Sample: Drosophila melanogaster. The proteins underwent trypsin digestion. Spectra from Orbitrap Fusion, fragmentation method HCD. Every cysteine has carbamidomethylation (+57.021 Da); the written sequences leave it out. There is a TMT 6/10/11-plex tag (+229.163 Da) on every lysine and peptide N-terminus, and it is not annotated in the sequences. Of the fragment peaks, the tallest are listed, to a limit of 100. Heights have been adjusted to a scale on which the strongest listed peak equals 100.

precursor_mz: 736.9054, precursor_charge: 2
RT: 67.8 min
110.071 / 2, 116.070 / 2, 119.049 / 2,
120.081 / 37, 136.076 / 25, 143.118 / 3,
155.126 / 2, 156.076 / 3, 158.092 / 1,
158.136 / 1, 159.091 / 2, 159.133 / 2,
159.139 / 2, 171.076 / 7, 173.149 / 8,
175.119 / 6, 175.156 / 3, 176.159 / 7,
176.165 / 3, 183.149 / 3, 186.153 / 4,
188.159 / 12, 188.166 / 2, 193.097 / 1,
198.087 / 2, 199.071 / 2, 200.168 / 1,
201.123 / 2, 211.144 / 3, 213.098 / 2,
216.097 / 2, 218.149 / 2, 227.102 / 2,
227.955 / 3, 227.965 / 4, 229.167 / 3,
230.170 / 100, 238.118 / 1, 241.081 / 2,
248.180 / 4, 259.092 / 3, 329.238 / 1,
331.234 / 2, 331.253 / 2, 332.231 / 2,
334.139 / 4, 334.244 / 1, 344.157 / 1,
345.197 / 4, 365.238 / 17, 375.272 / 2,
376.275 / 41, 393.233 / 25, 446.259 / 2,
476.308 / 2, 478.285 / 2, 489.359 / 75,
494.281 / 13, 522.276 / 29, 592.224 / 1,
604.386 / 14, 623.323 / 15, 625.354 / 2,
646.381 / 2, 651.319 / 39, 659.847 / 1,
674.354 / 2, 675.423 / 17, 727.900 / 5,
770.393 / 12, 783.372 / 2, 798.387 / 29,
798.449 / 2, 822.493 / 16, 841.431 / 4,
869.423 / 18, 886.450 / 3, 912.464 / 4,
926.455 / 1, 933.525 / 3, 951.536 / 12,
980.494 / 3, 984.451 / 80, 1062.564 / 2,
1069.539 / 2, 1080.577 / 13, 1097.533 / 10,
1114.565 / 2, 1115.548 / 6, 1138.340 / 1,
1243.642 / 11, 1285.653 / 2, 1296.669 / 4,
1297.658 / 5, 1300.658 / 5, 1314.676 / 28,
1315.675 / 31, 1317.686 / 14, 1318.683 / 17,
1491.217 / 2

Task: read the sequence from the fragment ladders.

The precursor, m/z 736.9054 with charge state 2+, has neutral mass 1471.796 Da.

The y ions, taken from the C-terminus, build up from water plus a proton (19.018):
y1 376.275: +357.257 = K(+229.16)
y2 489.359: +113.084 = L/I
y3 604.386: +115.027 = D
y4 675.423: +71.037 = A
y5 822.493: +147.070 = F
y6 951.536: +129.043 = E
y7 1080.577: +129.041 = E
Between the last y ion and the whole peptide (MH+): 392.23 = Y with the terminal +229.16

b ladder as read from the N-terminus, with a proton (1.007) as the base:
b1 393.233: +392.226 = Y with the terminal +229.16
b2 522.276: +129.043 = E
b3 651.319: +129.043 = E
b4 798.387: +147.068 = F
b5 869.423: +71.036 = A
b6 984.451: +115.028 = D
b7 1097.533: +113.082 = L/I
From the end of the b ladder to the whole peptide (MH+, less water): 357.26 = K(+229.16)

This spectrum was matched to YEEFADLK, which has a computed mass of 1471.796 Da. The ladders do not distinguish L from I.

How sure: 99%
Annotation: {"376.275": "y(1)", "489.359": "y(2)", "604.386": "y(3)", "675.423": "y(4)", "822.493": "y(5)", "951.536": "y(6)", "1080.577": "y(7)", "393.233": "b(1)", "522.276": "b(2)", "651.319": "b(3)", "798.387": "b(4)", "869.423": "b(5)", "984.451": "b(6)", "1097.533": "b(7)", "933.525": "y(6)-H2O", "1062.564": "y(7)-H2O", "365.238": "a(1)", "494.281": "a(2)", "623.323": "a(3)", "770.393": "a(4)", "841.431": "a(5)", "1069.539": "a(7)", "727.900": "precursor-H2O(2+)", "241.081": "EE-H2O internal", "259.092": "EE internal", "334.139": "FAD internal", "120.081": "Imm-F", "136.076": "Imm-Y", "230.170": "intact tag"}